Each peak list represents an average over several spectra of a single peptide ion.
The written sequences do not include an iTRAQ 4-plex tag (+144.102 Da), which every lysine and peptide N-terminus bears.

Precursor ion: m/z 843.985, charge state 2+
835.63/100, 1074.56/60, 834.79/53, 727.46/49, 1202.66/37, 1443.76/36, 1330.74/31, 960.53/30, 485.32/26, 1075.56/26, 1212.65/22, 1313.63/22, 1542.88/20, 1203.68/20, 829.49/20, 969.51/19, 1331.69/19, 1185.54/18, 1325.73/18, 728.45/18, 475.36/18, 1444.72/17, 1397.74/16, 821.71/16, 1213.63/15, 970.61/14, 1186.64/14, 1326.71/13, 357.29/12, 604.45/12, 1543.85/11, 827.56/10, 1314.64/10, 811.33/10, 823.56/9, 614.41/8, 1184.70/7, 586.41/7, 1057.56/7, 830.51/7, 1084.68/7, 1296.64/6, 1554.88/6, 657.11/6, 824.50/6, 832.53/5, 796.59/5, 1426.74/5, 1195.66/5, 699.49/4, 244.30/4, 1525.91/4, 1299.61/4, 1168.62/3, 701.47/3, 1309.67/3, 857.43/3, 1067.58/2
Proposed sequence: VIQQNIENELAK (prob. 99%)
Molecular formula: C68[13C]6H127N19[15N]2O23; Calculated monoisotopic mass: 1685.9556 Da; Explained intensity: 73%; Cleavages seen: 9 of 11; Protein: Chaperone protein ClpB3, chloroplastic (CLPB3, Q9LF37); Organism: Arabidopsis thaliana; Residues the ladder does not order: I6-E7, A11-K12
Annotated peaks: 244.30: b1; 357.29: b2; 475.36: y3; 485.32: b3; 586.41: y4-H2O; 604.45: y4; 699.49: a5; 701.47: y5-NH3; 727.46: b5; 728.45: b5 iso1; 823.56: b6-NH3; 824.50: b6-NH3 iso1; 829.49: y6-H2O; 834.79: precursor-H2O^2; 960.53: y7; 969.51: b7; 970.61: b7 iso1; 1057.56: y8-NH3; 1074.56: y8; 1075.56: y8 iso1; 1185.54: y9-NH3; 1186.64: y9-NH3 iso1; 1195.66: b9-NH3; 1202.66: y9; 1203.68: y9 iso1; 1212.65: b9; 1213.63: b9 iso1; 1313.63: y10-NH3; 1314.64: y10-NH3 iso1; 1325.73: b10; 1326.71: b10 iso1; 1330.74: y10; 1331.69: y10 iso1; 1426.74: y11-NH3; 1443.76: y11; 1444.72: y11 iso1

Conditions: Sample source (organism): Arabidopsis thaliana. Spectra were acquired by CID fragmentation. Fragment m/z values are accurate only to about 0.5.